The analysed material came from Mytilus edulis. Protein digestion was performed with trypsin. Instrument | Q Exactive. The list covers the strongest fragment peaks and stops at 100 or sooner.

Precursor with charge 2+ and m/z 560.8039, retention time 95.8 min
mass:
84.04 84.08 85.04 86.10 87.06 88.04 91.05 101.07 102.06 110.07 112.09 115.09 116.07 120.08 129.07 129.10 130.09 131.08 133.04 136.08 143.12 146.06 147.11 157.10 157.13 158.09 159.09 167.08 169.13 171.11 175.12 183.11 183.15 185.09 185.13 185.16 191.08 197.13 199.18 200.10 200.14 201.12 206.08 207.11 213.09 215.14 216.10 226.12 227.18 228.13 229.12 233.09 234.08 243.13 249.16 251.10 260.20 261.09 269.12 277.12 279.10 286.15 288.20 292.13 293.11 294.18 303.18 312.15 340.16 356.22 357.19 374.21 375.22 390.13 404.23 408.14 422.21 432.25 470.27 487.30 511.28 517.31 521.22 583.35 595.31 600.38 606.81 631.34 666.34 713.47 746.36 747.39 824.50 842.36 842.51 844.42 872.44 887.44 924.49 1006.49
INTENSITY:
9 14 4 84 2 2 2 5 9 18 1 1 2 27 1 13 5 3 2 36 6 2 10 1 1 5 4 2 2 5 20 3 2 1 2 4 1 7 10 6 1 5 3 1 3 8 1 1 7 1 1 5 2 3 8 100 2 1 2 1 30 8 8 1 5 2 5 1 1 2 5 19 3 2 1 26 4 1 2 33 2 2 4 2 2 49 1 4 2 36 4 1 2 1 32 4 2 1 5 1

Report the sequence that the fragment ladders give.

Precursor: m/z 560.8039; charge: 2+; neutral mass: 1119.593 Da.

We read the y series from the C-terminus, starting from water plus a proton (19.018):
y1 175.12: +156.10 = R
y2 303.18: +128.06 = Q
y3 374.21: +71.03 = A
y4 487.30: +113.09 = L/I
y5 600.38: +113.08 = L/I
y6 713.47: +113.09 = L/I
y7 842.51: +129.04 = E
Remaining mass between the last y ion and MH+: 278.09 = perhaps D + Y, or F + M, or M + M(+15.99) (order unknown)

In the b series, reading runs from the N-terminus and begins at a proton (1.007):
b2 279.10: +278.09 = perhaps D + Y, or F + M, or M + M(+15.99) (order unknown)
b3 408.14: +129.04 = E
b4 521.22: +113.08 = L/I
b6 747.39: +226.17 = possibly L/I + L/I
From the end of the b ladder to the whole peptide (MH+, less water): 355.20 = a stretch of undetermined residues

Sequence with mass gaps: <gap 278.09>ELLLAQR. Read L as L or I.

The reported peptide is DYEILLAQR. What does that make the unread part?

278.09 Da is DY, whose residues add up to 278.090.
The whole peptide comes to 1119.592 Da, against 1119.593 measured.

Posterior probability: 0.99
Ion assignments: imm. E-H2O 84.04 | imm. L/I 86.10 | a_1 88.04 | imm. Q 101.07 | imm. E 102.06 | imm. R-NH3 112.09 | imm. Y 136.08 | int LA-CO 157.13 | y_1-NH3 158.09 | y_1 175.12 | int LA 185.13 | int IL-CO 199.18 | int AQ 200.10 | int EI-CO 215.14 | int IL 227.18 | int EI 243.13 | a_2 251.10 | b_2-H2O 261.09 | b_2 279.10 | y_2-NH3 286.15 | int YE 293.11 | y_2 303.18 | int EIL 356.22 | y_3-NH3 357.19 | y_3 374.21 | b_3-H2O 390.13 | b_3 408.14 | y_4-NH3 470.27 | y_4 487.30 | b_4 521.22 | y_5-NH3 583.35 | y_5 600.38 | y_6 713.47 | b_6 747.39 | y_7-H2O 824.50 | y_7 842.51